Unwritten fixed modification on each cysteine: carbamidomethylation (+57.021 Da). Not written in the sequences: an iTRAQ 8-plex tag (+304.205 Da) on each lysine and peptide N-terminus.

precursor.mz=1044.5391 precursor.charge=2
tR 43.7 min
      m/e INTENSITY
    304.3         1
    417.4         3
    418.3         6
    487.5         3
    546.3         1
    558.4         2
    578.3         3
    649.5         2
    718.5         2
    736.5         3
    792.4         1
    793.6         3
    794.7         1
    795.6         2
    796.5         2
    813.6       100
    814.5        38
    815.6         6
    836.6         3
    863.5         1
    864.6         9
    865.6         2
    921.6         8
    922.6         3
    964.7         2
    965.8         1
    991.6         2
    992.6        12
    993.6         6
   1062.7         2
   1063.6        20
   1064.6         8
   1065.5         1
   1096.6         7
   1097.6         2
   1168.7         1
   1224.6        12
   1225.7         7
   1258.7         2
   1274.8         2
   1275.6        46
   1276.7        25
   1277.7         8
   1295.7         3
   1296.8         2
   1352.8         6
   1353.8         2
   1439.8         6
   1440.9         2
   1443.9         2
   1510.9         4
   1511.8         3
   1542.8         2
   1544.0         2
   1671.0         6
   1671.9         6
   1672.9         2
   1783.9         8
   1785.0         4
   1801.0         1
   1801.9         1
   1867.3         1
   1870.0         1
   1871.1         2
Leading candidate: LCASGAGAAPDPAVEEIR
Confidence: firm, 99%
Could also be: -
PTMs: only the fixed ones; Chemical formula: C81[13C]7H146N25[15N]O30S; Calculated mass: 2087.0624 Da; Precursor mass error: +0.6 ppm; Matched intensity: 88%; Cleavages seen: 14 of 17; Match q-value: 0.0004; Protein: Cytosolic Fe-S cluster assembly factor NUBP1 (Nubp1, Q5I0L4); Protein positions: 30-47; Order taken from the database: P10-D11, P12-A13, I17-R18
Labelled peaks: 813.6 y7; 1275.6 b11; 814.5 y7 M+1; 1276.7 b11 M+1; 1063.6 b9; 1224.6 y12; 992.6 b8; 864.6 b6; 921.6 b7; 1064.6 b9 M+1; 1783.9 b16-NH3; 1096.6 y10; 1225.7 y12 M+1; 1671.0 y17; 418.3 b1; 1439.8 y15; 1352.8 y14; 993.6 b8 M+1; 1510.9 y16; 1785.0 b16-NH3 M+1; 417.4 y3; 793.6 b5; 578.3 b2; 922.6 b7 M+1; 1511.8 y16 M+1; 1295.7 y13; 736.5 b4; 836.6 a6; 865.6 b6 M+1; 1353.8 y14 M+1; 1097.6 y10 M+1; 796.5 y7-NH3; 1542.8 b14; 1443.9 b13; 964.7 a8; 649.5 b3; 1440.9 y15 M+1; 1296.8 y13 M+1; 1801.0 b16; 1801.9 b16 M+1; 794.7 b5 M+1

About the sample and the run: Organism(s): Rattus rattus. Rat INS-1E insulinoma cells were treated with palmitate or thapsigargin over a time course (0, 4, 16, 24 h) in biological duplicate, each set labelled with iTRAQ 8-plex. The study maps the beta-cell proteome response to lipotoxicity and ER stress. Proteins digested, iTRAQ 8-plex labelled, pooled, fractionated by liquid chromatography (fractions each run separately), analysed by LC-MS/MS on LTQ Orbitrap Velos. The sample: material: INS-1E insulinoma cells; strain: INS-1E. The protease here was trypsin. Mass spectrometer LTQ Orbitrap Velos, fragmentation CID. Expect fragment mass errors of up to 0.5 m/z.